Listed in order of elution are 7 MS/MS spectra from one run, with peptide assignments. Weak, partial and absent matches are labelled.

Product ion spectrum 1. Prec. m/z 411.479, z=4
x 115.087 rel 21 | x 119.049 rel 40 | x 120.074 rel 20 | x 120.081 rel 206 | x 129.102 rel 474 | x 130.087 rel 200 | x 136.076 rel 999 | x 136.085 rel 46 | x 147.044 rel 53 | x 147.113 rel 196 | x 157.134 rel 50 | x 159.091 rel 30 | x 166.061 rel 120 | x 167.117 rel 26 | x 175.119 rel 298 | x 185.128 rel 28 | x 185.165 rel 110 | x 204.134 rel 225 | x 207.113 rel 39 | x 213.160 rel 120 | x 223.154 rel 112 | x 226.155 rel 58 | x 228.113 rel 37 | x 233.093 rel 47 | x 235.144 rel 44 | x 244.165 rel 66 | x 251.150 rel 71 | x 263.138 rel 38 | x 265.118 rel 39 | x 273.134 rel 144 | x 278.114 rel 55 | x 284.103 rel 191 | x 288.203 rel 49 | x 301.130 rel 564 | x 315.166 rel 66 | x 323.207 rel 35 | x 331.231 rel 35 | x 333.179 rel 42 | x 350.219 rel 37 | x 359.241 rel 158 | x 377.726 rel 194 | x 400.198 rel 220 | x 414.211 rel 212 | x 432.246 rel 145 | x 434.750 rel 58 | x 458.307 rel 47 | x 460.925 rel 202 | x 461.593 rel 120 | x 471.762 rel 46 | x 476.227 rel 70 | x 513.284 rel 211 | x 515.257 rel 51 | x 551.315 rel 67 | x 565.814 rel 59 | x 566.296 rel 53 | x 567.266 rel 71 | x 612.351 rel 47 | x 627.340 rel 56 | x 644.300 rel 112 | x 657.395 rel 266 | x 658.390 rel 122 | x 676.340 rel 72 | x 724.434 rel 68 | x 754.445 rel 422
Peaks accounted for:
y1	147.113
y2	204.134
y3	333.179
y4	432.246
y6	657.395
y7	754.445
y7++	377.726
y12+++	460.925
b2	263.138
b3	400.198
y1-H2O	129.102
y1-NH3	130.087
y3-H2O	315.166
a2	235.144
int. PK	226.155
int. YH-CO	273.134
int. YH	301.130
int. PPK	323.207
int. PPKVE	551.315
F immonium	120.081
Y immonium	136.076
Candidates:
#1 VYHVKFN[Deamidated]PPKVEGK (0.90)
Modifications: deamidation on N7
Bonds covered: 8 of 13

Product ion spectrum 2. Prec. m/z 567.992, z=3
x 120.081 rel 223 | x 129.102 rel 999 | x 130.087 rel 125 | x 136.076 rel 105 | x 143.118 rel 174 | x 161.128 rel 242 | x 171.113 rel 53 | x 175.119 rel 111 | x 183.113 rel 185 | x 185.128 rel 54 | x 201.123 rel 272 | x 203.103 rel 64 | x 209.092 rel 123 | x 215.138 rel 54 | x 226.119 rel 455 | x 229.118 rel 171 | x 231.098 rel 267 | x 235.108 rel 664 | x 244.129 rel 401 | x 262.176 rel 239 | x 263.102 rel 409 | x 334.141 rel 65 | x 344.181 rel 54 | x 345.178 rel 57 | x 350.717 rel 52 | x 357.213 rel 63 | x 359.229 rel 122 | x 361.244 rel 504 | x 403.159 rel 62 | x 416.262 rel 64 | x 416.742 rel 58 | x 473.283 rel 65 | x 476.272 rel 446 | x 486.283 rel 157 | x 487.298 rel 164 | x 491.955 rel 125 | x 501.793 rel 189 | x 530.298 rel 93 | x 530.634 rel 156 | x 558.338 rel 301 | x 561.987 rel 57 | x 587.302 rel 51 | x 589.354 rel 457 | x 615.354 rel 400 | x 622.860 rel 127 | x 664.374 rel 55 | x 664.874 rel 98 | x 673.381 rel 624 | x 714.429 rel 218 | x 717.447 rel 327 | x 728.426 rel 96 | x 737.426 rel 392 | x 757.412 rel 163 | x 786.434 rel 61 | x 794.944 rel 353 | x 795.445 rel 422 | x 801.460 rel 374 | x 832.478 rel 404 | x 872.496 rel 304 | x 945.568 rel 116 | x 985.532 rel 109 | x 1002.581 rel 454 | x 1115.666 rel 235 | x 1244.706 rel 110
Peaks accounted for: no assignments
Candidates: unassigned

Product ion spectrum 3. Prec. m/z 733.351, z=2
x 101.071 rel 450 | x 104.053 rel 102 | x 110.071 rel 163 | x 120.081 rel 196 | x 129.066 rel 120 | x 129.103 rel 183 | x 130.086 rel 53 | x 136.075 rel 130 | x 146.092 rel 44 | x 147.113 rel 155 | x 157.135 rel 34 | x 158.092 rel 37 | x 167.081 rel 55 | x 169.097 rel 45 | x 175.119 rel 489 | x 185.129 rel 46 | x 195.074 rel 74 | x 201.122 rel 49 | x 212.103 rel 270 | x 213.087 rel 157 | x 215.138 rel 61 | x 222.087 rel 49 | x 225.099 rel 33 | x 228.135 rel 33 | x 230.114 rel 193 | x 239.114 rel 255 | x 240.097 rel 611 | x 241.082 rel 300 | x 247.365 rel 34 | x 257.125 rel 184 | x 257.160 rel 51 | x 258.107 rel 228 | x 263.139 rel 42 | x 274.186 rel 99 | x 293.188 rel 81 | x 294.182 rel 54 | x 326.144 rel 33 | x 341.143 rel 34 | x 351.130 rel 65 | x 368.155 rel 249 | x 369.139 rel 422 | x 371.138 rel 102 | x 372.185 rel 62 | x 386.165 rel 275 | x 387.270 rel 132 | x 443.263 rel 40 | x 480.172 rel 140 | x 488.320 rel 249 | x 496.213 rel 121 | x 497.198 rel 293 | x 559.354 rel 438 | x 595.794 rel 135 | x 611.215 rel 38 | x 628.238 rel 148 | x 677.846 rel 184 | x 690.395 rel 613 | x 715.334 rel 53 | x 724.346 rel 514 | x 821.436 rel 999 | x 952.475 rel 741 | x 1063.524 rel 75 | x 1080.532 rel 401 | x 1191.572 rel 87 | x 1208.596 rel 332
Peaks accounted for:
y1	175.119
y2	274.186
y3	387.270
y4	488.320
y5	559.354
y6	690.395
y7	821.436
y8	952.475
y9	1080.532
y10	1208.596
b2	258.107
b3	386.165
y1-NH3	158.092
y2-NH3	257.160
y10-NH3	1191.572
y10-H2O++	595.794
b2-H2O	240.097
b2-NH3	241.082
b3-H2O	368.155
b3-NH3	369.139
b4-H2O	496.213
b4-NH3	497.198
b5-NH3	628.238
a1	101.071
a2	230.114
precursor-H2O++	724.346
int. TL	215.138
int. QQ	257.125
M immonium	104.053
Candidates:
#1 QEQQMMMATLVR (0.99)
Modifications: none
Bonds covered: 10 of 11
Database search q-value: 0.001

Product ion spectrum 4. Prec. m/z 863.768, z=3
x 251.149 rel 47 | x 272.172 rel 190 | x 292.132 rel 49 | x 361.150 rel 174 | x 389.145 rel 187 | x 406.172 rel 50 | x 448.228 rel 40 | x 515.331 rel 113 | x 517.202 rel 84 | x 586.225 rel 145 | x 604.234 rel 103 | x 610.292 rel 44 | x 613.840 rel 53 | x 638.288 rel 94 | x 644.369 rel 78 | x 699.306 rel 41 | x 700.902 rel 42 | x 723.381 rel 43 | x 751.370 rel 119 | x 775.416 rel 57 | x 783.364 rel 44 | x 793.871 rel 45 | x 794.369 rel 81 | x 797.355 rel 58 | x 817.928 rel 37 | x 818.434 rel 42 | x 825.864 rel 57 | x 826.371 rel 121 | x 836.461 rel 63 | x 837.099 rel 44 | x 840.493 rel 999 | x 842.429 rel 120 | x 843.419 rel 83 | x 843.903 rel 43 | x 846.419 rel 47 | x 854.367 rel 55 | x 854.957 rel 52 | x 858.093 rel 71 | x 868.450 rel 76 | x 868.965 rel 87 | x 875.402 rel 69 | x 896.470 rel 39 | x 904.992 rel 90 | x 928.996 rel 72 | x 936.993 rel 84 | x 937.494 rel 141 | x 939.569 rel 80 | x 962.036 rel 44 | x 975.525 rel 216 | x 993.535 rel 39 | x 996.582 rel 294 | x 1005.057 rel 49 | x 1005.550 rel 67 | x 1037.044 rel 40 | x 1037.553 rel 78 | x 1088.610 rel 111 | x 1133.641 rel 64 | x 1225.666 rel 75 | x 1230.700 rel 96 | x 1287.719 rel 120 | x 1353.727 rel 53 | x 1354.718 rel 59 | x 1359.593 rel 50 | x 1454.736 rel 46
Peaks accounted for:
y4	515.331
y5	644.369
y7	840.493
y8	939.569
y9	996.582
y10	1133.641
y11	1230.700
y12	1287.719
y13++	700.902
y15++	817.928
y16++	868.450
y17++	936.993
y18++	993.535
y19++	1037.044
b4	389.145
b5	517.202
b6	604.234
b8	854.367
b13	1359.593
b15++	797.355
b16++	825.864
b17++	875.402
y16-CH4SO++	836.461
y17-CH4SO++	904.992
b6-H2O	586.225
b7-H2O	699.306
a4	361.150
precursor-CH4SO+++	842.429
precursor-NH3+++	858.093
int. LH	251.149
y15++ M+1	818.434
y17++ M+1	937.494
y19++ M+1	1037.553
Candidates:
#1 AN[Ammonia-loss]GYQSLHTSM[Oxidation]IGPHGVPVEVQIR (0.55)
#2 ANGYQ[Ammonia-loss]SLHTSM[Oxidation]IGPHGVPVEVQIR (0.15)

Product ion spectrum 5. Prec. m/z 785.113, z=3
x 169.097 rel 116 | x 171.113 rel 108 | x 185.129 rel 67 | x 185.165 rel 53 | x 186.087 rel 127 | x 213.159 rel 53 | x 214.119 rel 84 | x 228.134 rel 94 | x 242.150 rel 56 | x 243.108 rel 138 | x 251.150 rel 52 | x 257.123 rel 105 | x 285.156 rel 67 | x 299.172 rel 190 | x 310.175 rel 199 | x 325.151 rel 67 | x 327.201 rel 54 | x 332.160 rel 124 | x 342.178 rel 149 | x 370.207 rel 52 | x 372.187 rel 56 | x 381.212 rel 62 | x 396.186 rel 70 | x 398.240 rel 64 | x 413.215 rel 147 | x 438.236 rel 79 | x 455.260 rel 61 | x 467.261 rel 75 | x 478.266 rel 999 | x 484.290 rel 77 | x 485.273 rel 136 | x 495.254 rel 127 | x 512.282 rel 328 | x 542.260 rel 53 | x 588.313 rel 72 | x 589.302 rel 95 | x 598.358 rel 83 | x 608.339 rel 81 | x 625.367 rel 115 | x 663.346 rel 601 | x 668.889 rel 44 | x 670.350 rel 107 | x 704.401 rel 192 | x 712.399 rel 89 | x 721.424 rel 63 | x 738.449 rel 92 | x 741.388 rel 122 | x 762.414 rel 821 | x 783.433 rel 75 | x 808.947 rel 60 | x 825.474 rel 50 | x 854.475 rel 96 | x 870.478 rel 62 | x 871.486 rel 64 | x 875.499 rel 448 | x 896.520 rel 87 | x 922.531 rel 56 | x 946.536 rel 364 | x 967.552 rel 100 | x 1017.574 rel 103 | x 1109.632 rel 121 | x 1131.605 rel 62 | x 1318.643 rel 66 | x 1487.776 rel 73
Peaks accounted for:
y2	310.175
y3	381.212
y4	478.266
y6	663.346
y7	762.414
y8	875.499
y9	946.536
y10	1017.574
y15	1487.776
b2	171.113
b3	299.172
b4	413.215
b5	512.282
b6	625.367
b7	738.449
b11	1109.632
b13++	668.889
b14++	704.401
y5-NH3	589.302
b4-NH3	396.186
b5-NH3	495.254
b6-NH3	608.339
b7-NH3	721.424
a5	484.290
int. PA	169.097
int. AL	185.129
int. VI-CO	185.165
int. NA	186.087
int. VI	213.159
int. NV	214.119
int. VQ	228.134
int. GAL	242.150
int. QN	243.108
int. NAA	257.123
int. VGQ	285.156
int. NVI	327.201
int. PAY	332.160
int. VQN	342.178
int. ALNA	370.207
int. KN[Deamidated]GA	372.187
int. IVGQ	398.240
int. QNVI	455.260
Candidates:
#1 AVQNVILKN[Deamidated]GALNAAIVGQPAYK (0.90)
Modifications: deamidation on N9
Bonds covered: 16 of 22
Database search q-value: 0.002

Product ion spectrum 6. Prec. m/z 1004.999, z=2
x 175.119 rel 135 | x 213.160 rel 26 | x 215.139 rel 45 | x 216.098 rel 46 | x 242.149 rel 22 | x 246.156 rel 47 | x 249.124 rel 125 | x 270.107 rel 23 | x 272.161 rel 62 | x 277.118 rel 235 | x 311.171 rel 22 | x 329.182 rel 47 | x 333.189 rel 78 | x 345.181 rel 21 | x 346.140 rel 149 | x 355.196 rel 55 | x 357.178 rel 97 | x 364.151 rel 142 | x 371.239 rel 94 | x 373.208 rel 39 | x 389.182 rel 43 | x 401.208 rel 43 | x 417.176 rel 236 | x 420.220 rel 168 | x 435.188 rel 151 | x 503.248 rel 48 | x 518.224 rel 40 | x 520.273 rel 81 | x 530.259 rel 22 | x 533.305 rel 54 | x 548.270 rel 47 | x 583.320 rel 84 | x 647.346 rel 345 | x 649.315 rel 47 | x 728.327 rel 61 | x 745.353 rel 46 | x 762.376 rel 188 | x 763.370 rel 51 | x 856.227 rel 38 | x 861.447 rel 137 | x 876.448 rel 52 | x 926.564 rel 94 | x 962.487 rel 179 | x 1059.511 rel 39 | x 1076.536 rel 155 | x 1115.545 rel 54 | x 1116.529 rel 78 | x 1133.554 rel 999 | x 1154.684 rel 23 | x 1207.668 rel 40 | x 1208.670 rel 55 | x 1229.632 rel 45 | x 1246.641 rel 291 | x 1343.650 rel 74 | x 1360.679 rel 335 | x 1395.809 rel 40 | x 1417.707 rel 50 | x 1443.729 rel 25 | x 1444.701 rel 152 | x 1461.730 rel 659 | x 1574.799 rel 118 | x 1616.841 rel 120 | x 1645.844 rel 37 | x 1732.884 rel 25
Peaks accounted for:
y1	175.119
y2	246.156
y3	333.189
y4	420.220
y5	533.305
y6	647.346
y7	762.376
y8	861.447
y9	962.487
y10	1076.536
y11	1133.554
y12	1246.641
y13	1360.679
y14	1461.730
y15	1574.799
y16	1645.844
y17	1732.884
b2	277.118
b3	364.151
b4	435.188
b5	548.270
b6	649.315
b7	763.370
b8	876.448
y10-NH3	1059.511
y11-H2O	1115.545
y11-NH3	1116.529
y13-NH3	1343.650
y14-H2O	1443.729
y14-NH3	1444.701
b3-H2O	346.140
b4-H2O	417.176
b5-H2O	530.259
b7-H2O	745.353
a2	249.124
a5	520.273
int. IT	215.139
int. TN	216.098
int. SAI	272.161
int. ITN-H2O	311.171
int. ITN	329.182
int. SAIT	373.208
Candidates:
#1 FESAITNLGNTVN[Deamidated]NLSSAR (0.99)
Modifications: deamidation on N13
Bonds covered: 17 of 18
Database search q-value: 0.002

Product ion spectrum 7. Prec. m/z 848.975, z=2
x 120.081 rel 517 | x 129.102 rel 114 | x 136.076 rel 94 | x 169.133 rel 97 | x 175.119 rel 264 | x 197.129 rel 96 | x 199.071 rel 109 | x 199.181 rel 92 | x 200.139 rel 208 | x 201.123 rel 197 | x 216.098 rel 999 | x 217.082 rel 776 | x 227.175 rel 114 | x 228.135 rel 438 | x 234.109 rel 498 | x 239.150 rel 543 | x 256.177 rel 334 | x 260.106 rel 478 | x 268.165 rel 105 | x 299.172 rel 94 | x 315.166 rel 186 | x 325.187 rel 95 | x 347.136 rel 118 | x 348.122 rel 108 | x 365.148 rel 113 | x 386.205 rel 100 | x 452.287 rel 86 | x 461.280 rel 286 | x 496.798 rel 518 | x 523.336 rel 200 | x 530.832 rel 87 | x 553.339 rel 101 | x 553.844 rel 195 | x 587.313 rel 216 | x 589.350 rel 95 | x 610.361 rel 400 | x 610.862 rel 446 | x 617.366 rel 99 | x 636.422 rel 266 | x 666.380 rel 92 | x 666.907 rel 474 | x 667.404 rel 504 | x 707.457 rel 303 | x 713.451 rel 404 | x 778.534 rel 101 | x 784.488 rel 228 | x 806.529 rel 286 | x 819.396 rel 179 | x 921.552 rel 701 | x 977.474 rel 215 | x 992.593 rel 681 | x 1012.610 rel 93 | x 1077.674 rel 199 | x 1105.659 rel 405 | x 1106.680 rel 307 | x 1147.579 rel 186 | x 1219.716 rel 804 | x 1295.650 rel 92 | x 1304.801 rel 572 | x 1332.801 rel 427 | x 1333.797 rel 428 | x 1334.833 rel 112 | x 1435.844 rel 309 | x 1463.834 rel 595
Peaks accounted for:
y2	234.109
y3	365.148
b2	256.177
b5	523.336
b6	636.422
b7	707.457
b8	806.529
b9	921.552
b9++	461.280
b10	992.593
b10++	496.798
b11++	553.339
b12	1219.716
b12++	610.361
b13	1332.801
b13++	666.907
b14	1463.834
y2-H2O	216.098
y2-NH3	217.082
y3-H2O	347.136
y3-NH3	348.122
b2-NH3	239.150
a8	778.534
a13	1304.801
a14	1435.844
int. IL-CO	199.181
int. LN-CO	200.139
int. IL	227.175
int. LN	228.135
int. MQ	260.106
int. PGI	268.165
int. ALN	299.172
int. PGILA	452.287
b12++ M+1	610.862
b13++ M+1	667.404
b13 M+1	1333.797
Candidates:
#1 VRPGILAVDALNLMQS (0.99)
Modifications: none
Bonds covered: 11 of 15
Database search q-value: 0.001

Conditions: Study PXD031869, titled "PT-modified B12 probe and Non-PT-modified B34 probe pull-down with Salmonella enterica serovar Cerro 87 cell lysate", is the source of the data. Species: Salmonella enterica subsp. enterica serovar Cerro. The sample: strain: Cerro 87; material: cell lysate pull-down; medium: LB; treatment: PT-modified DNA probe B12 pull-down. Protease used: trypsin. Mass spectrometer: Q Exactive.